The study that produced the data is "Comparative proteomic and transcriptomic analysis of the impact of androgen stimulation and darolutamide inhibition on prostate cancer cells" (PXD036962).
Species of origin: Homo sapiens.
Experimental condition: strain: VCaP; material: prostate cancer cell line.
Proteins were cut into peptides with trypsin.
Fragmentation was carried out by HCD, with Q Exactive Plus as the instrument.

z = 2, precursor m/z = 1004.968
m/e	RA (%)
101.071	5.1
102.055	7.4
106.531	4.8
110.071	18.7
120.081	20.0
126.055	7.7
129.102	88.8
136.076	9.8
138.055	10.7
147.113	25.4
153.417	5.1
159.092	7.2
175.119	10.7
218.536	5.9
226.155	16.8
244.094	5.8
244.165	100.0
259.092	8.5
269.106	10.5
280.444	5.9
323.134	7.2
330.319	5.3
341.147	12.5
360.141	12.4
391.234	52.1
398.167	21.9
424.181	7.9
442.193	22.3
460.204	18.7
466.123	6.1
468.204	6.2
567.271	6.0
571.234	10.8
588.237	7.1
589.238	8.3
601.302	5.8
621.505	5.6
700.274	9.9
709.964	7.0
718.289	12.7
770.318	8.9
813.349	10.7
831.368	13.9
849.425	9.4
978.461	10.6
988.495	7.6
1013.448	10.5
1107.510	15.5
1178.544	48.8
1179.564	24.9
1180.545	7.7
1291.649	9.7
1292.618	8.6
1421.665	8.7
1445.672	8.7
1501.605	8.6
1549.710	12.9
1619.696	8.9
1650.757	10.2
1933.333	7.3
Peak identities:
ion	m/z
y1 +K	147.113
y2 +P	244.165
y3 +F	391.234
y7	849.425
y8 +E	978.461
y9 +E	1107.510
y10 +A	1178.544
y11 +I	1291.649
y13 +EE	1549.710
y14 +T	1650.757
b4	460.204
b5 +E	589.238
b6 +E	718.289
b7 +I	831.368
y1-H2O	129.102
y2-H2O	226.155
b3-H2O	341.147
b4-H2O	442.193
b5-H2O	571.234
b6-H2O	700.274
b7-H2O	813.349
b9-H2O	1013.448
b13-H2O	1501.605
internal EE	259.092
immonium E	102.055
immonium F	120.081
Rank 1: (fo)-SDKTEEIAEEEETVFPK
Match confidence: 85%
Next best: something else (prob. 15%)
PTMs: formylation on the N-terminus; Cleavages seen: 11 of 16; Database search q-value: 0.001; Protein: Nucleolar RNA helicase 2 (DDX21, Q9NR30); Location: 38-54; Protein's organism: Homo sapiens; Residues whose order the peaks leave open: S1-K3, E11-V14